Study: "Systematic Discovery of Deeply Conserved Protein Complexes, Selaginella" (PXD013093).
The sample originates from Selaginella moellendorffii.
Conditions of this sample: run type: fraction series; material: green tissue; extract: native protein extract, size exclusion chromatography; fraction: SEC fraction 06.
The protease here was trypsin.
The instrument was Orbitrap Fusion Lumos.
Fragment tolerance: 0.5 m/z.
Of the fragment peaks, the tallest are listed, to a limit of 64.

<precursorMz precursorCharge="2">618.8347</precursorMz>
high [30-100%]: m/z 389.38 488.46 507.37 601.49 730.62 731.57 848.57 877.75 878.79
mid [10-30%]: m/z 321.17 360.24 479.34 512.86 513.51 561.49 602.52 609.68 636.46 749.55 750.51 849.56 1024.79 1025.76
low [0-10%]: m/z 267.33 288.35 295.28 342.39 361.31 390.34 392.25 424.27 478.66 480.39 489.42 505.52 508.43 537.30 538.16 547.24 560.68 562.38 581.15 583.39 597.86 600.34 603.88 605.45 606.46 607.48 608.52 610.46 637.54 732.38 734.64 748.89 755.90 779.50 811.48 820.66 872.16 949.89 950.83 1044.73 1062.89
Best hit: DPFFELVTLR
Probability: 0.99
Formula: C59H89N13O16
Calculated monoisotopic mass: 1235.6550 Da
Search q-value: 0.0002
Protein: Apple domain-containing protein (SELMODRAFT_430784, D8TAI2)
Organism: Selaginella moellendorffii
Stretches of unproven order: L9-R10
Peak identities: 288.35 y2, 342.39 b3-H2O, 360.24 b3, 361.31 b3 isotope, 389.38 y3, 390.34 y3 isotope, 479.34 a4, 488.46 y4, 507.37 b4, 508.43 b4 isotope, 512.86 y8++, 561.49 y9++, 601.49 y5, 602.52 y5 isotope, 636.46 b5, 637.54 b5 isotope, 730.62 y6, 731.57 y6 isotope, 749.55 b6, 750.51 b6 isotope, 848.57 b7, 849.56 b7 isotope, 877.75 y7, 878.79 y7 isotope, 1024.79 y8, 1025.76 y8 isotope, 1044.73 b9-H2O